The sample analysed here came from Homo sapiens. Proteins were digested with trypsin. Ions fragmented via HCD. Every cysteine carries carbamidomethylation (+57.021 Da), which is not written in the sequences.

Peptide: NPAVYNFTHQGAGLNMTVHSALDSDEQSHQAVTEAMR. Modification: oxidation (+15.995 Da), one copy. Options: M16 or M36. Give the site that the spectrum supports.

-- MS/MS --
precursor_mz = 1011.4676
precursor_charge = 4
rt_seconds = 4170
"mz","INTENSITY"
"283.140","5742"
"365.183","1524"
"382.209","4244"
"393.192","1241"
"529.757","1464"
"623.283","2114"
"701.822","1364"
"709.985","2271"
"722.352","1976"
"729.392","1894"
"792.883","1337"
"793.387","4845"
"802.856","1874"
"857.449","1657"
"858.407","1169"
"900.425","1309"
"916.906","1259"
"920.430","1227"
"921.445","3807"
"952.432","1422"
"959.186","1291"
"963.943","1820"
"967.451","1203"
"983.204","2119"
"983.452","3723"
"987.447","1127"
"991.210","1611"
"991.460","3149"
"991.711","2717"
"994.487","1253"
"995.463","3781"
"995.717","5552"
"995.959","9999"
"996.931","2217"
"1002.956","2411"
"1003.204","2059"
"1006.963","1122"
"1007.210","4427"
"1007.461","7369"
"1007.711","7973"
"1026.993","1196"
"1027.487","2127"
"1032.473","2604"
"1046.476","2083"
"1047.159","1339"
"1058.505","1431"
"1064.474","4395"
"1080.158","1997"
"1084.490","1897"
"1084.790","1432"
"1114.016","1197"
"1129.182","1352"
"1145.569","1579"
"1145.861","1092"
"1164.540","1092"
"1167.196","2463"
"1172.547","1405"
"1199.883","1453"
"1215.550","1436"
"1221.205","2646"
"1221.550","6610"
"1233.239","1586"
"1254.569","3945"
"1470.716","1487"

It is on M36, making the peptide NPAVYNFTHQGAGLNMTVHSALDSDEQSHQAVTEAM[Oxidation]R. M36 fits y7 at 793.387, y8 at 921.445 and y19(2+) at 1064.474; the alternative, M16, fails to.

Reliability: firm, 99%
Peaks accounted for: 995.959 -> parent-64(4+) 13C2, 1007.711 -> parent-17(4+) 13C2, 1007.461 -> parent-17(4+) 13C, 1221.550 -> y22-17(2+), 283.140 -> b3, 995.717 -> parent-64(4+) 13C, 793.387 -> y7, 1007.210 -> parent-17(4+), 1064.474 -> y19(2+), 382.209 -> b4, 921.445 -> y8, 995.463 -> parent-64(4+), 1221.205 -> y33(3+), 1032.473 -> y19-64(2+), 709.985 -> y19(3+), 1027.487 -> b19(2+) 13C, 623.283 -> y5, 722.352 -> y6, 729.392 -> y7-64, 802.856 -> y14(2+), 857.449 -> y8-64, 365.183 -> b4-17, 1470.716 -> b14, 529.757 -> y9(2+), 1058.505 -> y9, 952.432 -> y17(2+), 1172.547 -> b10, 701.822 -> y12(2+), 792.883 -> b15(2+), 900.425 -> b17-17(2+), 916.906 -> y16(2+), 393.192 -> y3, 920.430 -> y17-64(2+), 1114.016 -> y20(2+), 1026.993 -> b19(2+), 858.407 -> b16(2+), 1006.963 -> parent-18(4+), 1164.540 -> y21(2+)